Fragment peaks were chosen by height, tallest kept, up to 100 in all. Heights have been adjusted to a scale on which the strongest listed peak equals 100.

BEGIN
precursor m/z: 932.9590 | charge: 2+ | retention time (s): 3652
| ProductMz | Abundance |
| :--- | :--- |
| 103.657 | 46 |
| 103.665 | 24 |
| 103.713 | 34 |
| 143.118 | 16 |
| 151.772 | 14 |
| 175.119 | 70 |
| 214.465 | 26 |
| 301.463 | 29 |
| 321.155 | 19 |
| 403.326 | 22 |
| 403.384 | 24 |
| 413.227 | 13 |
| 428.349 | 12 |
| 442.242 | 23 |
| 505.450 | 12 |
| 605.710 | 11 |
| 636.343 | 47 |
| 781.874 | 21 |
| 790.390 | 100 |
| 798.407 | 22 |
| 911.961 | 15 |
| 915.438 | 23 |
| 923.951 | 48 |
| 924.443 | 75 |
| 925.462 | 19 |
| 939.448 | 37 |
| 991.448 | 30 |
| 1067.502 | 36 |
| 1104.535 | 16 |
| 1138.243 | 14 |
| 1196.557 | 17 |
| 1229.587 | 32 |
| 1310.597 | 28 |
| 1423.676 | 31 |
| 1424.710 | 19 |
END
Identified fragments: y13 2+ at 790.390; prec-NH3 2+ at 924.443; y1 at 175.119; prec-H2O 2+ at 923.951; y5 at 636.343; y8 at 939.448; y9 at 1067.502; b11 at 1229.587; y12 at 1423.676; y11 at 1310.597; b4 at 442.242; b7 at 798.407; y13-NH3 2+ at 781.874; y2-NH3 at 321.155; y10 at 1196.557; a2 at 143.118
Shortlist:
1. AVDRLNEQSSEANLYR | 99%
Mods: none
Molecular formula: C77H125N25O29
Cleavages seen: 8 of 15
Neutral mass: 1863.903 Da

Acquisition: Material from Sus scrofa domesticus was analysed. Proteolysis: trypsin. How were the spectra acquired? On Q Exactive HF, using HCD.